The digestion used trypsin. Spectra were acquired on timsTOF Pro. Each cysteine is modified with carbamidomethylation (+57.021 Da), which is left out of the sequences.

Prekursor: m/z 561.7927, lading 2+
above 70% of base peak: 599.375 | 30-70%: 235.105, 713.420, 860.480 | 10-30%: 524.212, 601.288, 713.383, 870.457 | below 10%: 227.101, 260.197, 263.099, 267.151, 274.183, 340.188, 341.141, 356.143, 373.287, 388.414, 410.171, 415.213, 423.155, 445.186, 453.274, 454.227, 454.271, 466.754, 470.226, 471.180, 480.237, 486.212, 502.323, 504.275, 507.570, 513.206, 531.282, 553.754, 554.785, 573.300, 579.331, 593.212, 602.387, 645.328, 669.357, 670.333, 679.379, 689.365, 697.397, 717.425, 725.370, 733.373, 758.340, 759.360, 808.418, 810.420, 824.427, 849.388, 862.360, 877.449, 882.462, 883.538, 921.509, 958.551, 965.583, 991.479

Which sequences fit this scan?
1. DFFNPELIK (0.99)

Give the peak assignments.
260.197: y2 | 373.287: y3 | 502.323: y4 | 599.375: y5 | 713.420: y6 | 860.480: y7 | 504.275: y8++ | 263.099: b2 | 410.171: b3 | 524.212: b4 | 235.105: a2 | 227.101: internal PE | 340.188: internal PEL | 453.274: internal PELI | 454.227: internal NPEL

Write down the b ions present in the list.
b2, b3 and b4.

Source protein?
Ubiquitin carboxyl-terminal hydrolase 10 (UBP10, P53874), residues 592 to 600.

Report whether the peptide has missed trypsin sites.
Count: 0.

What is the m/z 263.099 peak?
The ion b2 accounts for m/z 263.099: the first 2 residues (DF), charge 1+.